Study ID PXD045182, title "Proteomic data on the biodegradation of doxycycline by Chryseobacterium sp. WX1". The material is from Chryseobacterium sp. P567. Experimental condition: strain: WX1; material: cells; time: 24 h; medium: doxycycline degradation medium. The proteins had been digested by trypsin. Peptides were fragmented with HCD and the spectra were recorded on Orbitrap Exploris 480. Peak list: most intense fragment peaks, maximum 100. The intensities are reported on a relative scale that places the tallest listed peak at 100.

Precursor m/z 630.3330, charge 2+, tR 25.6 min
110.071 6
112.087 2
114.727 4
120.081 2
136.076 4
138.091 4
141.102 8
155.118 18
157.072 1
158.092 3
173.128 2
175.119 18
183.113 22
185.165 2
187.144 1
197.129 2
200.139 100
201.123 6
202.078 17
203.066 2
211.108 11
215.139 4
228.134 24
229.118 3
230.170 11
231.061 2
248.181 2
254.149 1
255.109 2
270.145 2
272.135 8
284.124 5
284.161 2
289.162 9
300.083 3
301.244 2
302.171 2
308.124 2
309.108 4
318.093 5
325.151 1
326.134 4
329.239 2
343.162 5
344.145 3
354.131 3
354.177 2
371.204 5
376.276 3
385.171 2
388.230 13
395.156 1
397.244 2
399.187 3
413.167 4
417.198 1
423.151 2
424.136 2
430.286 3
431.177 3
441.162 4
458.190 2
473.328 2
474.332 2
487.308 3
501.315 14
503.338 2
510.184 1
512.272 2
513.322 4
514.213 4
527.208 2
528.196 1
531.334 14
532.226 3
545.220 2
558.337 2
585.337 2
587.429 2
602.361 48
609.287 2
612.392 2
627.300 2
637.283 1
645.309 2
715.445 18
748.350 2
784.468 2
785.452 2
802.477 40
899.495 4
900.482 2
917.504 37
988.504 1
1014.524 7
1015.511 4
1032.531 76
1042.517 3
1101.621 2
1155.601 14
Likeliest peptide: NLDDSITLVNR
P(correct): 99%
Formula: C52H90N16O20 | Calculated mass: 1258.6517 Da | Precursor mass error: -0.2 ppm | Matched intensity: 73% | Backbone bonds with an ion: 9 of 10 | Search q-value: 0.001 | From protein: GAF domain-containing protein (EU348_14140, A0A411DPN5) | Precursor neutral mass: 1258.651 Da | Stretches of unproven order: N1-L2
Peak assignments:
175.119  y1+
289.162  y2+
388.230  y3+
501.315  y4+
602.361  y5+
715.445  y6+
802.477  y7+
917.504  y8+
1032.531  y9+
228.134  b2+
343.162  b3+
458.190  b4+
545.220  b5+
158.092  y1-NH3+
272.135  y2-NH3+
371.204  y3-NH3+
585.337  y5-NH3+
784.468  y7-H2O+
785.452  y7-NH3+
899.495  y8-H2O+
900.482  y8-NH3+
1014.524  y9-H2O+
1015.511  y9-NH3+
211.108  b2-NH3+
325.151  b3-H2O+
326.134  b3-NH3+
441.162  b4-NH3+
527.208  b5-H2O+
528.196  b5-NH3+
200.139  a2+
173.128  SI-CO internal
183.113  SI-H2O internal
187.144  IT-CO internal
197.129  IT-H2O internal
201.123  SI internal
203.066  DS internal
215.139  IT internal
229.118  LD internal
231.061  DD internal
284.161  SIT-H2O internal
300.083  DDS-H2O internal
302.171  SIT internal
318.093  DDS internal
344.145  LDD internal
417.198  DSIT internal
431.177  LDDS internal
112.087  imm R-NH3